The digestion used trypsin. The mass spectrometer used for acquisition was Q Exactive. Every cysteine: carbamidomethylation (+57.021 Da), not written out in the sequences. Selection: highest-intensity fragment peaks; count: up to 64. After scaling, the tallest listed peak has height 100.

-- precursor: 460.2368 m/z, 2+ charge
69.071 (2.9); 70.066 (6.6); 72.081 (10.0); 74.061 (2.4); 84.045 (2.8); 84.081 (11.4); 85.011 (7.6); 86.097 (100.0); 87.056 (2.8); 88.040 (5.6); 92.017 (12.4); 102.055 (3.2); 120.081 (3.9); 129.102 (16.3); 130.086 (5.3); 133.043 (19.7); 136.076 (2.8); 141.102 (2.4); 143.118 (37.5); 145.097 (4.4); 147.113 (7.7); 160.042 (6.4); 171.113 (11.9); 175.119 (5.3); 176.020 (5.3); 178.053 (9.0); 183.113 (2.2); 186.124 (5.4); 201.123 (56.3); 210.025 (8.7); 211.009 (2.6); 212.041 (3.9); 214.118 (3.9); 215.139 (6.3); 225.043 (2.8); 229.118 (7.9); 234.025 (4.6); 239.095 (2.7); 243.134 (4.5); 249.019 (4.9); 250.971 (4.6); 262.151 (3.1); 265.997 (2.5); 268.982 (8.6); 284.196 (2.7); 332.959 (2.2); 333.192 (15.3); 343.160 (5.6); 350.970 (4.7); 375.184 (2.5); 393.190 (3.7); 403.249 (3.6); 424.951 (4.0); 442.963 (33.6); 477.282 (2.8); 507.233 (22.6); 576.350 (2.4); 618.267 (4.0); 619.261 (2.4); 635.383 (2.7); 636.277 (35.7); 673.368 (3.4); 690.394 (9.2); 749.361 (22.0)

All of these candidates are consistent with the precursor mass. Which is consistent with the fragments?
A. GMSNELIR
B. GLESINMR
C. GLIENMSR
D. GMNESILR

C fits best. For the b and y ions, the match counts are 1 for A, 4 for B, 9 for C and 1 for D.

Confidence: very strong
Labelled peaks:
84.045 → Imm-E-H2O
86.097 → Imm-L/I
87.056 → Imm-N
102.055 → Imm-E
143.118 → a2
171.113 → b2
175.119 → y1
215.139 → internal IE-CO
243.134 → internal IE
262.151 → y2
284.196 → b3
375.184 → y6++
393.190 → y3
507.233 → y4
618.267 → y5-H2O
636.277 → y5
749.361 → y6